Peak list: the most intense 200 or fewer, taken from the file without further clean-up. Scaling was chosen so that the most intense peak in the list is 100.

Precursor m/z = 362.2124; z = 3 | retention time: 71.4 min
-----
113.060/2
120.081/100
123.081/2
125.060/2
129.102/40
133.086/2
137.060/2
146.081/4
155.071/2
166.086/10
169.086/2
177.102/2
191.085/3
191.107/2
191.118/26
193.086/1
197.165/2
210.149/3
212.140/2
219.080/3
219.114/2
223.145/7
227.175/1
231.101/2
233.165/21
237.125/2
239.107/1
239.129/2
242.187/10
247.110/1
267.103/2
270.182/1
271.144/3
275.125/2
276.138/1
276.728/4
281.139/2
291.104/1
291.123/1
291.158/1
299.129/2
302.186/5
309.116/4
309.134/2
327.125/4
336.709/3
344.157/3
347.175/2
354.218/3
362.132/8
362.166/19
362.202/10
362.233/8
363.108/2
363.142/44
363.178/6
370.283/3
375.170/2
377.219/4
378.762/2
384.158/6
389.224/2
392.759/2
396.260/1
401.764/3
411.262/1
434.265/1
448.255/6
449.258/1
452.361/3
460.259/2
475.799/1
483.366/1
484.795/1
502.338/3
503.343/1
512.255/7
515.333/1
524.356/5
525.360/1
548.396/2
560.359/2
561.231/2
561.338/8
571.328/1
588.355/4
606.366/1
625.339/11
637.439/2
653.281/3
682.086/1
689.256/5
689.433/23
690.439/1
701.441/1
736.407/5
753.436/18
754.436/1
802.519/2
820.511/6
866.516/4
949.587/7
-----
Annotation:
166.086 → y1
237.125 → y2
384.158 → y3
512.255 → y4
625.339 → y5
753.436 → y6
377.219 → y6^2+
866.516 → y7
219.114 → b2
448.255 → y4-CH4SO
561.338 → y5-CH4SO
689.433 → y6-CH4SO
736.407 → y6-NH3
802.519 → y7-CH4SO
949.587 → y8-CH4SO
191.118 → a2
191.085 → M(+15.99)A-CO internal
219.080 → M(+15.99)A internal
242.187 → IK internal
276.138 → KM(+15.99) internal
347.175 → KM(+15.99)A internal
370.283 → KIK internal
389.224 → IKM(+15.99) internal
460.259 → IKM(+15.99)A internal
483.366 → IKIK internal
502.338 → FIKI internal
120.081 → immonium F
449.258 → y4-CH4SO M+1
503.343 → FIKI internal M+1
690.439 → y6-CH4SO M+1
754.436 → y6 M+1
Putative IDs:
- AFIKIKM(+15.99)AF (99%)
Theoretical neutral mass: 1083.6151 Da; Precursor error: +0.3 ppm; Explained intensity: 48%; Bonds covered: 7 of 8; Source protein: Double-strand-break repair protein rad21 homolog (RAD21, O60216); Residues: 81-89; Protein's organism: Homo sapiens; Observed mass: 1083.615 Da

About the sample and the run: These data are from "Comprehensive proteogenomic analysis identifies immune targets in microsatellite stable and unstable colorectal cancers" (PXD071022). Source species: Homo sapiens. Experimental condition: material: primary tumor tissue (sigmoid colon); clinical group: colon adenocarcinoma; extract: HLA class I peptides (W6/32 immunoprecipitation). There was no protease digestion in this experiment. MS instrument: Orbitrap Ascend.